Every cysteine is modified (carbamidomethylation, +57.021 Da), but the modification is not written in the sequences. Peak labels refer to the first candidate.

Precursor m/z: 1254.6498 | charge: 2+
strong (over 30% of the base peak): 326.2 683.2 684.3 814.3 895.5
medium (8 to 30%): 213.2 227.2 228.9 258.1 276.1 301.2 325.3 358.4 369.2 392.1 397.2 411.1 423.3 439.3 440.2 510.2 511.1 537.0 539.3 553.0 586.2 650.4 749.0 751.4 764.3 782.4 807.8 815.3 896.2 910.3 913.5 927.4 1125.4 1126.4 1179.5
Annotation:
276.1 → y2 +EK
423.3 → y3 +F
586.2 → y4 +Y
683.2 → y5 +P
814.3 → y6 +M
927.4 → y7 +I
1125.4 → y9 +PT
213.2 → b2 +VI
326.2 → b3 +I
439.3 → b4 +L
510.2 → b5 +A
782.4 → b8 +GTN
895.5 → b9 +I
258.1 → y2-H2O
910.3 → y7-NH3
650.4 → b7-H2O
764.3 → b8-H2O
539.3 → a6
815.3 → y6 iso1
ID: VIILAGTNIAECQPTIMPYFEK
Conf.: confident, 99%
Formula: C114H182N26O33S2
Mass error: +1.9 ppm
Explained intensity: 58%
Cleavages seen: 13 of 21
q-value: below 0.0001
Order taken from the database: V1-I2, G6-N8, A10-Q13, P14-T15, E21-K22

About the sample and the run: Material from Bacillus subtilis subsp. subtilis NCIB 3610 = ATCC 6051 = DSM 10 was analysed. Experimental condition: strain: NCIB 3610; material: pellicle biofilm cells; time: 28 h. The enzyme used for digestion was trypsin. The technique used to fragment the peptides was HCD. Low-resolution MS/MS; allow 0.5 m/z on fragment masses.